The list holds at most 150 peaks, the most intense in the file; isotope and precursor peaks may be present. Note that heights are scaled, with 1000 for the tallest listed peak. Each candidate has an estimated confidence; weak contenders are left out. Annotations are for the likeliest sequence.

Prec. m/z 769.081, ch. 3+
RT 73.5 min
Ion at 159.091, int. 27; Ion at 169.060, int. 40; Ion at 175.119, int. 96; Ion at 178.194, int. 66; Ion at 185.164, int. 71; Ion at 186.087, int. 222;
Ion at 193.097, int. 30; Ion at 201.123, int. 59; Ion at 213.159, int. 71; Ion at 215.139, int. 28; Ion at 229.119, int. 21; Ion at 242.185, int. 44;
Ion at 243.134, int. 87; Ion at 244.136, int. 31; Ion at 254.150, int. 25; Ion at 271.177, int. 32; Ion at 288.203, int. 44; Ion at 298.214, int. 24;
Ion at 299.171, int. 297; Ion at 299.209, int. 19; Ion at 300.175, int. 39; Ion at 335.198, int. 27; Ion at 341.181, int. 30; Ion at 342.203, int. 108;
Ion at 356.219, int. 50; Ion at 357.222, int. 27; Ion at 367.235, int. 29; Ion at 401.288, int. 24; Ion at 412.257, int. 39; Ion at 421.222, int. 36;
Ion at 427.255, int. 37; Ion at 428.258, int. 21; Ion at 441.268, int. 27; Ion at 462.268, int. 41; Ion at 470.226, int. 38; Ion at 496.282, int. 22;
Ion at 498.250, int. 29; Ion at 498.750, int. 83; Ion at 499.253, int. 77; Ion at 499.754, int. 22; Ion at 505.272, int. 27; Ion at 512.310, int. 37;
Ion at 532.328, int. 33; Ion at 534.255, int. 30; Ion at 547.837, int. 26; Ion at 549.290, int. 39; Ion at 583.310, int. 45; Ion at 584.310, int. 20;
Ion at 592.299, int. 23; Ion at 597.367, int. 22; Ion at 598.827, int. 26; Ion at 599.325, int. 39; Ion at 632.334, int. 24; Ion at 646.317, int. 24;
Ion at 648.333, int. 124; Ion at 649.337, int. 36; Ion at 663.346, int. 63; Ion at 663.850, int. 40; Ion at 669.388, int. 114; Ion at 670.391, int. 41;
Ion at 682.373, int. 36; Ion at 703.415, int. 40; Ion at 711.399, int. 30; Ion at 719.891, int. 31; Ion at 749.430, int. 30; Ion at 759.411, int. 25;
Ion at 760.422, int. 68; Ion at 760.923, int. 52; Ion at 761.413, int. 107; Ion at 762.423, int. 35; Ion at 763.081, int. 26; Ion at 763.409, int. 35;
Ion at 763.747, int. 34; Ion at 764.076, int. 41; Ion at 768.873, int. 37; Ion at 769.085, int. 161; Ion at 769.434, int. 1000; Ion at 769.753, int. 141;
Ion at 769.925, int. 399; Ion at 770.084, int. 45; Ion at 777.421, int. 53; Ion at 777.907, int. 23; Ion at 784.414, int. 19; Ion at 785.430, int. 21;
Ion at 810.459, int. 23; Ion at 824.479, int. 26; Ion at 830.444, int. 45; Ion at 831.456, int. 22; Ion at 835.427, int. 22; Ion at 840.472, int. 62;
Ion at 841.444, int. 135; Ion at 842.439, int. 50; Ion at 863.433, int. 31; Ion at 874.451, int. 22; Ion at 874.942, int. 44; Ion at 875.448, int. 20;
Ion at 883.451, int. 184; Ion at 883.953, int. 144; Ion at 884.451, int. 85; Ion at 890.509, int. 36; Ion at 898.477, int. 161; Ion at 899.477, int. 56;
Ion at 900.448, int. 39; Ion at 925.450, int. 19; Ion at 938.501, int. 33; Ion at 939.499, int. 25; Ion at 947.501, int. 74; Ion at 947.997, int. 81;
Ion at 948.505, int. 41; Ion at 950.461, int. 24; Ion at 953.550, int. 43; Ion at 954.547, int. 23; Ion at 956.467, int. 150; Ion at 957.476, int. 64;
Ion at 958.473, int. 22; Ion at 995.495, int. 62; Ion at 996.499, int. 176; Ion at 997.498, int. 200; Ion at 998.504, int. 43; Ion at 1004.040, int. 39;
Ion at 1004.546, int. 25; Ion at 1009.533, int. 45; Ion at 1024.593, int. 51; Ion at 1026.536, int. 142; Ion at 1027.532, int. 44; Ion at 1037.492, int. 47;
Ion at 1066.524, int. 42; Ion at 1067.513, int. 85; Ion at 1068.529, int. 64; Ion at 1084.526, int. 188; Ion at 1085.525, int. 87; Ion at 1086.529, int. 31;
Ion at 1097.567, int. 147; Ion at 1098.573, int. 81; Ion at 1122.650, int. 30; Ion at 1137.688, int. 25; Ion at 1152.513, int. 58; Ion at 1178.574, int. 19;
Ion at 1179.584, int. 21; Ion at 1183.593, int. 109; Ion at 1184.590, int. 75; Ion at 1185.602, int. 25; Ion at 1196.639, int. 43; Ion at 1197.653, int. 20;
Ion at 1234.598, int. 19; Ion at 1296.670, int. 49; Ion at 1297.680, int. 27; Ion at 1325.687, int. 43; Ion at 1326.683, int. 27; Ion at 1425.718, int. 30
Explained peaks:
mz,ion
175.119,y1
288.203,y2
401.288,y3
532.328,y4
669.388,y5
335.198,y5²⁺
784.414,y6
841.444,y7
421.222,y7²⁺
956.467,y8
1084.526,y9
1183.593,y10
592.299,y10²⁺
1296.670,y11
1425.718,y12
777.421,y13²⁺
883.451,y15²⁺
947.501,y16²⁺
1004.040,y17²⁺
186.087,b2
299.171,b3
412.257,b4
1122.650,b10
761.413,b14²⁺
1009.533,b18²⁺
470.226,y8-NH3²⁺
1066.524,y9-H2O
1067.513,y9-NH3
534.255,y9-NH3²⁺
874.451,y15-H2O²⁺
874.942,y15-NH3²⁺
938.501,y16-H2O²⁺
169.060,b2-NH3
496.282,b9-H2O²⁺
271.177,a3
763.081,precursor-H2O³⁺
769.085,precursor³⁺
185.164,int IV-CO
213.159,int IV
215.139,int EI-CO
242.185,int LK
243.134,int EI
341.181,int KPD
342.203,int EIV
583.310,int PDKEI
244.136,int EI+i
300.175,b3+i
584.310,int PDKEI+i
670.391,y5+i
763.409,precursor-H2O³⁺+i
763.747,precursor-H2O³⁺+2i
764.076,precursor-H2O³⁺+3i
842.439,y7+i
875.448,y15-NH3²⁺+i
883.953,y15²⁺+i
884.451,y15²⁺+2i
947.997,y16²⁺+i
948.505,y16²⁺+2i
957.476,y8+i
958.473,y8+2i
1004.546,y17²⁺+i
1085.525,y9+i
1086.529,y9+2i
1184.590,y10+i
1185.602,y10+2i
1297.680,y11+i
Peptide candidates: {"ANLLKPDKEIVQDGDHMIIR": "99%"}
Chemical formula: C100H169N29O31S
Protein match: Retinol-binding protein 1 (RBP1, P09455)
Location: 34-53
Organism: Homo sapiens
Measured neutral mass: 2304.221 Da
Order not fixed by the main ion series: A1-N2, P6-D7

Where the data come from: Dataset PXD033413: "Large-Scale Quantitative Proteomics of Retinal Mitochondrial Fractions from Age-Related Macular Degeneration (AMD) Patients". Origin (species): Homo sapiens. Conditions of this sample: material: retinal pigment epithelium, organelle-enriched fraction; clinical group: early AMD (Minnesota Grading System stage 2). Enzymatic digestion was performed using trypsin. Analysis was carried out on Orbitrap Fusion Lumos.